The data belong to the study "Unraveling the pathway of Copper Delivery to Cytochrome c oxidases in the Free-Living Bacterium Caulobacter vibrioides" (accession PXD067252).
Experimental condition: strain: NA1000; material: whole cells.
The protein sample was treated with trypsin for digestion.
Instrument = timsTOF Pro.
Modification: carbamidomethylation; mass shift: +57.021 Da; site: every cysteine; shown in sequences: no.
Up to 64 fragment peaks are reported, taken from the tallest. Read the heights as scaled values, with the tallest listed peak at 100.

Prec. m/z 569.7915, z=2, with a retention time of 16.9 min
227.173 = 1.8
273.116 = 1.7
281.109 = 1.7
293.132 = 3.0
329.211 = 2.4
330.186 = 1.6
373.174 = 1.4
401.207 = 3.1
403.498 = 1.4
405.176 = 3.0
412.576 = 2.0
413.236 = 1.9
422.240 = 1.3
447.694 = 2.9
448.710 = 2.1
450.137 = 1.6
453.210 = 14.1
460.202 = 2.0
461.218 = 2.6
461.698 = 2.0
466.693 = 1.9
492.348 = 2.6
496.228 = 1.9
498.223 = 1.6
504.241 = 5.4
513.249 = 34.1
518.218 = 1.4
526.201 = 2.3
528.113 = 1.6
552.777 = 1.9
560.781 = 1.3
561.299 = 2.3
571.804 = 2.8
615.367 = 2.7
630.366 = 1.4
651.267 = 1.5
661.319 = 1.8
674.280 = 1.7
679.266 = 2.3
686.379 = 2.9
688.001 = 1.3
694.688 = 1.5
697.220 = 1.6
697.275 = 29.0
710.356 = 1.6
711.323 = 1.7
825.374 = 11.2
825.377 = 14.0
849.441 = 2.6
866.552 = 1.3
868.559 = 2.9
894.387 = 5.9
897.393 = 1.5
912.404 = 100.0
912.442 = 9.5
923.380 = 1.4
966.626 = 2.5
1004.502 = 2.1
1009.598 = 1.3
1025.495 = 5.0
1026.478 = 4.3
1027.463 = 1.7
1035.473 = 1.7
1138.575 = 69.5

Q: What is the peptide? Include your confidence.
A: ILSKEDYDR 0.99

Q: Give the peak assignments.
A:
ion	m/z
y(3)	453.21
y(5)	697.28
y(6)	825.37
y(7)	912.40
y(8)	1025.50
y(8)(2+)	513.25
b(2)	227.17
b(6)	686.38
b(7)	849.44
y(2)-NH3	273.12
y(5)-H2O	679.27
y(7)-H2O	894.39
y(7)-H2O(2+)	447.69
y(8)-H2O(2+)	504.24
prec-H2O(2+)	560.78
prec	1138.58
int(KED)	373.17
int(SKED)	460.20

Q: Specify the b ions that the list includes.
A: b2, b6 and b7.